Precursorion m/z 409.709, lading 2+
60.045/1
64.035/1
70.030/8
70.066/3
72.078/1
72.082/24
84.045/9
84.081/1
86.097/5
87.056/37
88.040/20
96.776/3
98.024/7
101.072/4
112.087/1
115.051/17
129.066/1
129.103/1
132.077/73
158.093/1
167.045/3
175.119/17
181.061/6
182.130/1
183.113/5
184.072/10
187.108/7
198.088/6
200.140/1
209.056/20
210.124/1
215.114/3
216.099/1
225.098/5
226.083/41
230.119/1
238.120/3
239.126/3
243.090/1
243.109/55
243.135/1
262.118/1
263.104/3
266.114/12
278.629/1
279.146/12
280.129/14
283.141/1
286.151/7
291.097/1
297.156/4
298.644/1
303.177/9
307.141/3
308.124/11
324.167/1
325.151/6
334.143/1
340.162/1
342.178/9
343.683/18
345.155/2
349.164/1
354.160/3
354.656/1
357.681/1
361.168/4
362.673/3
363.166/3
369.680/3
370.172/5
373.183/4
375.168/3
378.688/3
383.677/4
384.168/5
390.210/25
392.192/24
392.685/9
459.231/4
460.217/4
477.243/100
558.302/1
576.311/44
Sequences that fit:
#1 NQVSSQR - 99%
Formula: C31H55N13O13 | Share of listed intensity explained: 57% | Bond coverage: 5 of 6 | Protein match: Flagellin (hag, P02968) | Protein positions: 226-232 | Protein's organism: Bacillus subtilis | Order not fixed by the main ion series: N1-Q2
Peak annotations: imm S 60.05; imm V 72.08; imm Q-17 84.05; a1 87.06; imm Q 101.07; imm R-17 112.09; y1-17 158.09; y1 175.12; internal VS 187.11; internal SQ-18 198.09; a2 215.11; internal SQ 216.10; b2-18 225.10; b2-17 226.08; y4-18(2+) 230.12; y4(2+) 239.13; b2 243.11; y2-17 286.15; y2 303.18; b3-18 324.17; b3-17 325.15; b3 342.18; y6-18(2+) 343.68; y3-17 373.18; y3 390.21; y4-18 459.23; y4-17 460.22; y4 477.24; y5-18 558.30; y5 576.31

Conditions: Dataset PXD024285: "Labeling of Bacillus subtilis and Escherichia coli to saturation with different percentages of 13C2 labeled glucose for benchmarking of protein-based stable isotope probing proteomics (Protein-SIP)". The study's record names Escherichia coli and Bacillus subtilis subsp. subtilis 6051-HGW. Experimental condition: strain: ATCC 6051; material: cells; medium: Bacillus minimal medium with glucose; treatment: glucose-2-13C labeling; dose: 0% 13C2 glucose (natural abundance). Digestion: trypsin. Tandem mass spectra were obtained on Q Exactive Plus by means of HCD fragmentation.